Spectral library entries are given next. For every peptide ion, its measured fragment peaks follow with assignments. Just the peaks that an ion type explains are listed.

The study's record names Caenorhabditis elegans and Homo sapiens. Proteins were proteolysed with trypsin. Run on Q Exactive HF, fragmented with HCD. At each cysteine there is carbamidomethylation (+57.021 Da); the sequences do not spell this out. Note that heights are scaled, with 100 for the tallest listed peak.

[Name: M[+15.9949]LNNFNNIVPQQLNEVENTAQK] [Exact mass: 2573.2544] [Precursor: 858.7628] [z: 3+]
#	Ion m/z	rel_int	Ion
1	226.119	94	PQ internal
2	233.131	22	a2
3	234.124	24	NF-CO internal
4	258.145	29	y2-NH3
5	262.119	27	NF internal
6	354.177	100	PQQ internal
7	467.258	25	PQQL internal
8	489.215	31	b4
9	561.301	28	y5
10	636.280	32	b5
11	690.337	54	y6
12	741.361	28	y13-NH3²⁺
13	749.878	53	y13²⁺
14	789.414	36	y7
15	847.338	41	b7-NH3
16	864.367	59	b7
17	918.452	31	y8
18	960.425	21	b8-NH3
19	1032.497	52	y9
20	1059.492	23	b9-NH3
21	1145.578	44	y10
22	1256.609	25	y11-NH3
23	1284.603	28	b11-NH3
24	1498.749	85	y13
Probability correct: 0.99

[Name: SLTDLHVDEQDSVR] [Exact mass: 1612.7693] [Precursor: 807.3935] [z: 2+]
#	Ion m/z	rel_int	Ion
1	173.128	79	a2
2	175.119	75	y1
3	201.124	71	b2
4	217.081	17	TD internal
5	237.135	17	HV internal
6	251.150	20	LH internal
7	258.110	18	EQ internal
8	361.217	44	y3
9	417.198	24	b4
10	542.753	56	y9²⁺
11	599.295	19	y10²⁺
12	667.339	28	b6
13	733.346	39	y6
14	848.377	76	y7
15	947.441	100	y8
16	1084.509	64	y9
Probability correct: 0.99

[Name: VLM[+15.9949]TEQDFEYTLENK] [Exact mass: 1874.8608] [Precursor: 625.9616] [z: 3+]
#	Ion m/z	rel_int	Ion
1	129.102	43	y1-H2O
2	130.087	17	y1-NH3
3	136.076	93	imm(Y)
4	147.113	27	y1
5	185.165	100	a2
6	187.144	23	TL-CO internal
7	197.129	12	TL-H2O internal
8	213.160	57	b2
9	215.139	22	TL internal
10	243.133	13	LE internal
11	244.127	18	y2-NH3
12	247.108	15	YT-H2O internal
13	249.091	18	M[+15.9949]T internal
14	261.156	55	y2
15	265.119	14	YT internal
16	277.117	17	FE internal
17	360.194	35	b3
18	372.188	30	y3-H2O
19	390.200	27	y3
20	503.282	37	y4
21	572.274	12	b5-H2O
22	590.286	14	b5
23	604.332	46	y5
24	767.396	51	y6
25	833.371	19	b7
26	896.437	24	y7
Probability correct: 0.99